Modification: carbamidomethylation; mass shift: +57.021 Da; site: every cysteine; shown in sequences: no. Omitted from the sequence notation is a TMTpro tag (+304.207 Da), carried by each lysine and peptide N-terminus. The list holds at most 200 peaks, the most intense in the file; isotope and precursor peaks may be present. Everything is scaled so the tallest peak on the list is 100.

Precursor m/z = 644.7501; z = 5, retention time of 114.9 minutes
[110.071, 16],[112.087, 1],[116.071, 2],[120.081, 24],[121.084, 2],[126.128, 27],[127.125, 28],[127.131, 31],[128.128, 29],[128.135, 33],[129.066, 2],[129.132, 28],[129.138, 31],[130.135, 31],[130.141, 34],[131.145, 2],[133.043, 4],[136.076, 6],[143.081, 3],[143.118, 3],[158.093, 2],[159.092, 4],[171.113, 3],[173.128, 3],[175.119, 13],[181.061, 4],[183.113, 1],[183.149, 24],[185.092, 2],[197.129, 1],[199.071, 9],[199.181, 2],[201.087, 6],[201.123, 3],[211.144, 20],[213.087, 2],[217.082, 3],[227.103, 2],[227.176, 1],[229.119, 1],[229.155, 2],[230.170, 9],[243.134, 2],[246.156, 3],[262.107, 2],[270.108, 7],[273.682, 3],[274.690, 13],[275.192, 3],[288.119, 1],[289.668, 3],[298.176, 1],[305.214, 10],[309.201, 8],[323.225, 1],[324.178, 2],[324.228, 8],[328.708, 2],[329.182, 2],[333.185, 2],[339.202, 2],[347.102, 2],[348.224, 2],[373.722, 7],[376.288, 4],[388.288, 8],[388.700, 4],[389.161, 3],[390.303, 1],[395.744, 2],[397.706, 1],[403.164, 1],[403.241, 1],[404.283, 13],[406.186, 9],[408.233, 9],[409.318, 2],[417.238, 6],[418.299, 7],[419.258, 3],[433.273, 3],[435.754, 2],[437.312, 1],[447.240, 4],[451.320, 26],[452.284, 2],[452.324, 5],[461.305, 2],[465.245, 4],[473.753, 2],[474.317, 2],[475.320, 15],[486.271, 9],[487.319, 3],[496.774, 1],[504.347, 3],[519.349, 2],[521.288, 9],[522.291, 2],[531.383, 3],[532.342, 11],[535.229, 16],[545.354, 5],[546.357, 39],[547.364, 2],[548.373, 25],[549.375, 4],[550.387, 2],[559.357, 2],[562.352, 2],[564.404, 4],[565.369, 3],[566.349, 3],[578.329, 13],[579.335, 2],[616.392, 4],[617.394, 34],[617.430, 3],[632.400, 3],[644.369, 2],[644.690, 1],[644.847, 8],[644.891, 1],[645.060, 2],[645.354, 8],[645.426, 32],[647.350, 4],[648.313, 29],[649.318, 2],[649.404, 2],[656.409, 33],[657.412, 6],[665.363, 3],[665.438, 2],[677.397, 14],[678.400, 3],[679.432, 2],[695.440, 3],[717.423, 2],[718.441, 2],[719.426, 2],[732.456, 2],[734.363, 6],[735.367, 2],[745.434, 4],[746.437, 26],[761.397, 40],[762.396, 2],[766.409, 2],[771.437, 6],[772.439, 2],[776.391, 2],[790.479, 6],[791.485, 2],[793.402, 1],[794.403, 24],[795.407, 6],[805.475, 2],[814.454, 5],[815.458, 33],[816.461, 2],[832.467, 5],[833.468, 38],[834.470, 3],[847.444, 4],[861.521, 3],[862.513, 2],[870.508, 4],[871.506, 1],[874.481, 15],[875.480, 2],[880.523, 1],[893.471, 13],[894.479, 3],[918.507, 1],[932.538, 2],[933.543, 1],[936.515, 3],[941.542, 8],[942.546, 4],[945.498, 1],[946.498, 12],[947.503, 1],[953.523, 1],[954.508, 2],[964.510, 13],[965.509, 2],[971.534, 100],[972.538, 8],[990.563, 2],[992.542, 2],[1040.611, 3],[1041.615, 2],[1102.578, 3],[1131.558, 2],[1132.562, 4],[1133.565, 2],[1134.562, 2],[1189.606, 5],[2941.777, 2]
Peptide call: LCVIAECGELKEGDDGGIFPK
Confidence: 99%
Mods: only the fixed ones | Calculated monoisotopic mass: 3218.7137 Da | Error: +0.1 ppm | Matched intensity: 30% | Cleavages seen: 10 of 20 | From protein: Peptidyl-prolyl cis-trans isomerase D (PPID, Q08752) | Precursor neutral mass: 3218.714 Da | Order not fixed by the main ion series: C7-G16, G17-I18
Fragment ions: 120.081: F immonium | 121.084: F immonium iso1 | 126.128: reporter | 127.125: reporter | 127.131: reporter | 128.128: reporter | 128.135: reporter | 129.132: reporter | 129.138: reporter | 130.135: reporter | 130.141: reporter | 131.145: reporter | 133.043: C(cam) immonium | 274.690: y2++ | 275.192: y2++ iso1 | 305.214: cleaved tag | 348.224: y3++ | 390.303: a1+ | 418.299: b1+ | 433.273: y5++ | 451.320: y1+ | 452.324: y1+ iso1 | 548.373: y2+ | 549.375: y2+ iso1 | 578.329: b2+ | 579.335: b2+ iso1 | 649.404: a3+ | 677.397: b3+ | 678.400: b3+ iso1 | 695.440: y3+ | 790.479: b4+ | 791.485: b4+ iso1 | 861.521: b5+ | 990.563: b6+ | 1189.606: b8-H2O+

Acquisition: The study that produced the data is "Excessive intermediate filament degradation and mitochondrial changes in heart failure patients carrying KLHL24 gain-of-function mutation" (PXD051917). The sample analysed here came from Homo sapiens. Proteolysis: trypsin. Instrument: Orbitrap Exploris 480; fragmentation: HCD.